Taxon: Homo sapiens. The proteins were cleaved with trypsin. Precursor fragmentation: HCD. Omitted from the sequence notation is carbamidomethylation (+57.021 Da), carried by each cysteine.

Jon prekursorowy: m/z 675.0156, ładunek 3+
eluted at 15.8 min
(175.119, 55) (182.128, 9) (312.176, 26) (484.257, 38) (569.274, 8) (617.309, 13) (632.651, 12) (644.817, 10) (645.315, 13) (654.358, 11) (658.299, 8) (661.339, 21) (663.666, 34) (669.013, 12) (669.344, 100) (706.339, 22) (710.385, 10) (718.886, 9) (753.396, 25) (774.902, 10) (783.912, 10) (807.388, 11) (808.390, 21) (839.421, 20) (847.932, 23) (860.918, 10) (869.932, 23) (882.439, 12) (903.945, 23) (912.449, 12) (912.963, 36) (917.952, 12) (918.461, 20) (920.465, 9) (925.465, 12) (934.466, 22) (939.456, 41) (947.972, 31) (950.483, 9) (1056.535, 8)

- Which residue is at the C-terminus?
  Arginine, written R.

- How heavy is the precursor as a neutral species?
  The neutral mass is 2022.025 Da, from (m/z − 1.00728) × 3.

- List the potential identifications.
  KAEEEELARPPREQGQR, very high

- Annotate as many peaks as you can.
  y1 = 175.119 | y5 = 617.309 | y8^2+ = 484.257 | y11^2+ = 654.358 | y12^2+ = 718.886 | y14^2+ = 847.932 | y15^2+ = 912.449 | y16^2+ = 947.972 | b9 = 1056.535 | b15^2+ = 860.918 | y8-NH3 = 950.483 | y12-NH3^2+ = 710.385 | y13-NH3^2+ = 774.902 | y14-NH3^2+ = 839.421 | y15-NH3^2+ = 903.945 | y16-NH3^2+ = 939.456 | b2-H2O = 182.128 | prec-H2O^3+ = 669.013 | prec-NH3^3+ = 669.344

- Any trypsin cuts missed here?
  The chain stayed uncut after K1 and R12, which makes 2.

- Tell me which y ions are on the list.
  y1, y5, y8, y11, y12, y14, y15 and y16.